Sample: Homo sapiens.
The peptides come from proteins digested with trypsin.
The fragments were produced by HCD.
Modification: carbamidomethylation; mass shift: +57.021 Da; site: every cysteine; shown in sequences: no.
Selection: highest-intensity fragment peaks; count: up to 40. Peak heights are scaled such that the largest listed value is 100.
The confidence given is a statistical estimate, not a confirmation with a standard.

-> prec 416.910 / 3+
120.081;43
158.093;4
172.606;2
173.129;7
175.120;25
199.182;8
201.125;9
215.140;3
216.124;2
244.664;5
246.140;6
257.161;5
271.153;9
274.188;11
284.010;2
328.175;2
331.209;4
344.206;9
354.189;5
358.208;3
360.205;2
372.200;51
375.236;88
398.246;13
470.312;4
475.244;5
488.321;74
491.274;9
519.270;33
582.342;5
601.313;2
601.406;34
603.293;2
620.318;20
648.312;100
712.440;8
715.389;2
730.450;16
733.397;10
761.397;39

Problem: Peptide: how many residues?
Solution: 10 residues in total.

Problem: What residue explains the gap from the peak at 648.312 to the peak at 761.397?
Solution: The spacing of 113.085 matches leucine or isoleucine (L/I), whose residue mass is 113.084.

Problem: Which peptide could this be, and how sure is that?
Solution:
1. RNTFELITVR (confidence 0.99)

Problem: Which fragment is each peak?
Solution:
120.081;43 imm(F)
158.093;4 y1-NH3
172.606;2 none
173.129;7 internal-TV-CO
175.120;25 y1
199.182;8 none
201.125;9 internal-TV
215.140;3 internal-IT
216.124;2 none
244.664;5 y4++
246.140;6 none
257.161;5 y2-NH3
271.153;9 b2
274.188;11 y2
284.010;2 none
328.175;2 none
331.209;4 none
344.206;9 a3
354.189;5 b3-H2O
358.208;3 y3-NH3
360.205;2 none
372.200;51 b3
375.236;88 y3
398.246;13 none
470.312;4 y4-H2O
475.244;5 none
488.321;74 y4
491.274;9 a4
519.270;33 b4
582.342;5 none
601.313;2 none
601.406;34 y5
603.293;2 none
620.318;20 a5
648.312;100 b5
712.440;8 y6-H2O
715.389;2 none
730.450;16 y6
733.397;10 a6
761.397;39 b6